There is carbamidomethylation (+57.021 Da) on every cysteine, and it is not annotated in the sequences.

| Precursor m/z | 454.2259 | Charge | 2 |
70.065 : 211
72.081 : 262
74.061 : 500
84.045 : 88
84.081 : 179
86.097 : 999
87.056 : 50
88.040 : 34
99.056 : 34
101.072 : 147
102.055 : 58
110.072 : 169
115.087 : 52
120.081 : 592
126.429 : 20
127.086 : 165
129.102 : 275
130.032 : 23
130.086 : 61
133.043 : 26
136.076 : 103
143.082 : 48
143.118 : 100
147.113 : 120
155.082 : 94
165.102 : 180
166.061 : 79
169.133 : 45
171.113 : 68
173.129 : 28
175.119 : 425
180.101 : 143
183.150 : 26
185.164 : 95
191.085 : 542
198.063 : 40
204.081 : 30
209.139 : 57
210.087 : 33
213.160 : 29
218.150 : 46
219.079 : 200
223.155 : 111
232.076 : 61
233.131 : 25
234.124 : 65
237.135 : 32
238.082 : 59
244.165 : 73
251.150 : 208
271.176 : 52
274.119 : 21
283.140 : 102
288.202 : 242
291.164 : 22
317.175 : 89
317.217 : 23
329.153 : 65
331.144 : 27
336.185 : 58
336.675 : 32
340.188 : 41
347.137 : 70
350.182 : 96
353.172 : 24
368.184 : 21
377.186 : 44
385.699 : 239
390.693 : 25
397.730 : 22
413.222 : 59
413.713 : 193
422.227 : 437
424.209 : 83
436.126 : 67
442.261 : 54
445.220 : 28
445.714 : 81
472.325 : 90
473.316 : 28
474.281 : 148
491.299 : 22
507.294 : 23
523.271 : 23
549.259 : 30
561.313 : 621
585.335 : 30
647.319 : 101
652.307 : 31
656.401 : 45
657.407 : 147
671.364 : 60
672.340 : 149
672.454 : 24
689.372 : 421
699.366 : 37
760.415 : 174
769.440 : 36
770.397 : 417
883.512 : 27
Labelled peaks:
mz,ion
175.12,y1 +R
288.20,y2 +L
474.28,y3 +W
561.31,y4 +S
689.37,y5 +Q
760.42,y6 +A
219.08,b2 +M(ox)A
347.14,b3 +Q
271.18,y2-NH3
671.36,y5-H2O
672.34,y5-NH3
336.19,y5-H2O²⁺
336.68,y5-NH3²⁺
155.08,b2-CH4SO
283.14,b3-CH4SO
191.09,a2
422.23,precursor-CH4SO²⁺
445.22,precursor-H2O²⁺
445.71,precursor-NH3²⁺
84.05,Q-NH3 immonium
86.10,L/I immonium
101.07,Q immonium
Plausible peptides: {"M(ox)AQSWLR": "very high, 99%"}
Modifications: oxidation on M1 | Elemental formula: C39H62N12O11S | Theoretical neutral mass: 906.4382 Da | Precursor mass error: -1.0 ppm | Backbone bonds with an ion: 6 of 6 | Taxon: Sordaria macrospora | Neutral mass: 906.437 Da | Residues whose order the peaks leave open: none

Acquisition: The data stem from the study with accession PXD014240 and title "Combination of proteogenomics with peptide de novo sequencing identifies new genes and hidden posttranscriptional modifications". Species of origin: Sordaria macrospora. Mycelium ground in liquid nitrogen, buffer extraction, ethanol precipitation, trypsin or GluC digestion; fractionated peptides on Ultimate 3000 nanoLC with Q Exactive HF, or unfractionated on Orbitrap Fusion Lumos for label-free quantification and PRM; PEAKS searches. Proteolysis: trypsin.